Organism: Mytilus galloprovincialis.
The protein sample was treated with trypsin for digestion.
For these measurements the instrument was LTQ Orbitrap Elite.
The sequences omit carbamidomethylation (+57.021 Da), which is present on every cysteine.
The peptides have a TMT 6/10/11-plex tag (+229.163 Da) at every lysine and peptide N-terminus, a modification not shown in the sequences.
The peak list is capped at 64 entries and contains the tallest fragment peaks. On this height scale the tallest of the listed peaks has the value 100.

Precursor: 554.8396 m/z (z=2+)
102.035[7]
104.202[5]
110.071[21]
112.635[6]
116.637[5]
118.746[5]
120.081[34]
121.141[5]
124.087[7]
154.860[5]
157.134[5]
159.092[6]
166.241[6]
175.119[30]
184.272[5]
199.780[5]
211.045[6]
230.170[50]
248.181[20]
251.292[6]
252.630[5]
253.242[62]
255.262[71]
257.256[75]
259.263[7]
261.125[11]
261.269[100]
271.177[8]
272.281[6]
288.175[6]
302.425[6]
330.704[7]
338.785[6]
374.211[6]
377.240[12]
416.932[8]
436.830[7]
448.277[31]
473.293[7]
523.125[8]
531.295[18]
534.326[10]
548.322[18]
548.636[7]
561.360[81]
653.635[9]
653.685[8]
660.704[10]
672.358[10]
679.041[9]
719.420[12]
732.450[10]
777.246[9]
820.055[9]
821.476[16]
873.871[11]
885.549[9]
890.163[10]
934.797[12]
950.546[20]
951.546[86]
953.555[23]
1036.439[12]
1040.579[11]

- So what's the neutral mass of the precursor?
  A neutral mass of 1107.665 Da follows from (m/z − 1.00728) × 2.

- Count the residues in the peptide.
  Residue count: 7.

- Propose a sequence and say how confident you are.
  FALPYLR 90%

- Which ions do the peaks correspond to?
  imm(F) = 120.081, y1+ = 175.119, cleaved tag = 230.170, y2-NH3+ = 271.177, int(LPY) = 374.211, b1+ = 377.240, b2+ = 448.277, y4-NH3+ = 531.295, y4+ = 548.322, b3+ = 561.360, y6+ = 732.450, b5+ = 821.476

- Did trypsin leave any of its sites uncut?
  None present.

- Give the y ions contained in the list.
  y1, y4 and y6.

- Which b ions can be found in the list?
  b1, b2, b3 and b5.